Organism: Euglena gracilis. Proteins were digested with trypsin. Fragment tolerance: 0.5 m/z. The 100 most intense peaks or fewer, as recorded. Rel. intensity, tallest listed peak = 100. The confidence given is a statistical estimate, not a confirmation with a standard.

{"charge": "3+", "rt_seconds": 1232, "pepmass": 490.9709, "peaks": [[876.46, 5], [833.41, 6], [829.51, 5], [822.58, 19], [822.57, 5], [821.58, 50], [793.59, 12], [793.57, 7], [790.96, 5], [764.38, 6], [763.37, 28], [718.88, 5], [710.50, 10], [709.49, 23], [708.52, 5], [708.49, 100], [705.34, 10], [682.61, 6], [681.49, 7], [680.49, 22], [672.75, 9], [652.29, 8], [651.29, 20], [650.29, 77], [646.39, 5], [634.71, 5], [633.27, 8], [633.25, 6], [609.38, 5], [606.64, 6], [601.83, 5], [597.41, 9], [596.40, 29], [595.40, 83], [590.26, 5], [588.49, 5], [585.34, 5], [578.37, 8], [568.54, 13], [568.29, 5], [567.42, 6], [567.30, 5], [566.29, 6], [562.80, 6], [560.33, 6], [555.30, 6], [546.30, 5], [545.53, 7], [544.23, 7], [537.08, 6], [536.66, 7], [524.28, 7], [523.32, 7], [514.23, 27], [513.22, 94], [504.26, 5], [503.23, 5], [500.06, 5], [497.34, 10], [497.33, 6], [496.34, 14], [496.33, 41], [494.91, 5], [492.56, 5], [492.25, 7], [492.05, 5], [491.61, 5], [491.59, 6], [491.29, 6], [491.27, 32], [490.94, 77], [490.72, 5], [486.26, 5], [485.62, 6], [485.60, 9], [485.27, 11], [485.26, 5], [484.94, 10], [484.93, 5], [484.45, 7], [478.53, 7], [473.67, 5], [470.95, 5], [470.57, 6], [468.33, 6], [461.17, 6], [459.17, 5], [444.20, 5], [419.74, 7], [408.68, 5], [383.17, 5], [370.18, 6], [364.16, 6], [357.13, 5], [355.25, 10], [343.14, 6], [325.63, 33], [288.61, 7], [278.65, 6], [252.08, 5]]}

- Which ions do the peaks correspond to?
  325.63 -> y5++, 355.25 -> a3+ or b6++, 383.17 -> b3+, 485.27 -> precursor-H2O+++, 496.33 -> b4+, 513.22 -> y4+, 514.23 -> y4+ 13C, 578.37 -> b5-NH3+, 595.40 -> b5+, 596.40 -> b5+ 13C, 633.27 -> y5-NH3+, 650.29 -> y5+, 651.29 -> y5+ 13C, 708.49 -> b6+, 763.37 -> y6+, 764.38 -> y6+ 13C, 821.58 -> b7+, 822.57 -> b7+ 13C, 876.46 -> y7+

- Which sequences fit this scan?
  RIILVLIHSHNR (almost certain, 99%)

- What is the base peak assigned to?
  m/z 708.49 is labelled b6+, which refers to the first 6 residues (RIILVL), charge 1+.